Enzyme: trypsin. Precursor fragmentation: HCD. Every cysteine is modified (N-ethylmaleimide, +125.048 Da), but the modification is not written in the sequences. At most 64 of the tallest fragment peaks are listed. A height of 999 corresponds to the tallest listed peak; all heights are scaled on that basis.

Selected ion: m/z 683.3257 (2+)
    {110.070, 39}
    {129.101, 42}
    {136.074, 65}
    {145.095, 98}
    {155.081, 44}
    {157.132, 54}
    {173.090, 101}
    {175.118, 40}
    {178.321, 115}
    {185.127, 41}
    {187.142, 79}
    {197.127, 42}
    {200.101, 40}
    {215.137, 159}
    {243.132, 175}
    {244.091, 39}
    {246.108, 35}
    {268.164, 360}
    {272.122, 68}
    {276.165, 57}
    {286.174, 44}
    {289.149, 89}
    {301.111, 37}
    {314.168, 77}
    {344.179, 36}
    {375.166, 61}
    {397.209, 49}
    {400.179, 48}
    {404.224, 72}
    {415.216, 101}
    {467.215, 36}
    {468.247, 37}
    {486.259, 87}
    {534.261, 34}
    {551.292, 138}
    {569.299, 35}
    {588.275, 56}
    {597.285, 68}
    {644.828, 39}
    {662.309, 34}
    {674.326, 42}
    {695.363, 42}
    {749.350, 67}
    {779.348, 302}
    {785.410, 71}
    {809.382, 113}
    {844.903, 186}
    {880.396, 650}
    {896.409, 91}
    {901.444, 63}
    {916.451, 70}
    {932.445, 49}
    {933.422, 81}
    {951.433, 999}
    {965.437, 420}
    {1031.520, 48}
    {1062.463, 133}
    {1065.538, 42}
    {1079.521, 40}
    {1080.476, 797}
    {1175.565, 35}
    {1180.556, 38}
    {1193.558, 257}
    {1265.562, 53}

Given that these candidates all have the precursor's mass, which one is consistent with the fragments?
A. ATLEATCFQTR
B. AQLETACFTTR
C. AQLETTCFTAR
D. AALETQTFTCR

A, which is ATLEATCFQTR. Matching the b and y ions to the spectrum gives 14 for A, 3 for B, 2 for C and 3 for D.

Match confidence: almost certain, 99%
Peaks accounted for:
951.433	y7
1080.476	y8
880.396	y6
268.164	b3-H2O
779.348	y5
1193.558	y9
243.132	internal LE
215.137	internal TL
551.292	y4
1062.463	y8-H2O
173.090	b2
415.216	b4
145.095	a2
486.259	b5
933.422	y7-H2O
187.142	internal TL-CO
314.168	internal LEA
404.224	y3
597.285	y9++
276.165	y2
588.275	y9-H2O++
397.209	b4-H2O
286.174	b3
155.081	b2-H2O
674.326	p-H2O++
197.127	internal TL-H2O
175.118	y1
468.247	b5-H2O
344.179	internal TLE
467.215	y7-H2O++
569.299	b6-H2O
534.261	y4-NH3